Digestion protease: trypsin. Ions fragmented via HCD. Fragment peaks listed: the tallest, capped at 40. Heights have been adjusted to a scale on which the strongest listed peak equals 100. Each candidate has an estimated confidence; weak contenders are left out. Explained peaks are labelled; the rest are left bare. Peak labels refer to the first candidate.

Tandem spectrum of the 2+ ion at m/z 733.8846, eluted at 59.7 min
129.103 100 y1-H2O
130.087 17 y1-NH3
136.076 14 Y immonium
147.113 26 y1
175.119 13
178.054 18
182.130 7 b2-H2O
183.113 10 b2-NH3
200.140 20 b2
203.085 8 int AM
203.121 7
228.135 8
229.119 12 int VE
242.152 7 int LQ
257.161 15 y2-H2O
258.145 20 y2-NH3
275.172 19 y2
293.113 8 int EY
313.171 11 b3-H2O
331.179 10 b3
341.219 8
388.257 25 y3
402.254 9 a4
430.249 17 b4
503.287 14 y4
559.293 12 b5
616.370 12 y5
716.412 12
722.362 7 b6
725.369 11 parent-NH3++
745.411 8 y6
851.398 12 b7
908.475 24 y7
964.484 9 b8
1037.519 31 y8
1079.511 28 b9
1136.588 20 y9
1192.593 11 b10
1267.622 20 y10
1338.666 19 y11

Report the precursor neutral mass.
M = (m/z − 1.00728) × 2 = 1465.755 Da.

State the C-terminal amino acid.
K, lysine.

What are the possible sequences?
KAMVEYEIDLQK [0.99]

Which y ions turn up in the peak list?
y1, y2, y3, y4, y5, y6, y7, y8, y9, y10 and y11.

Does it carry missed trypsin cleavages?
Missed cleavages: 1; C-terminal to K1.

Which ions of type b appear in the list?
b2, b3, b4, b5, b6, b7, b8, b9 and b10.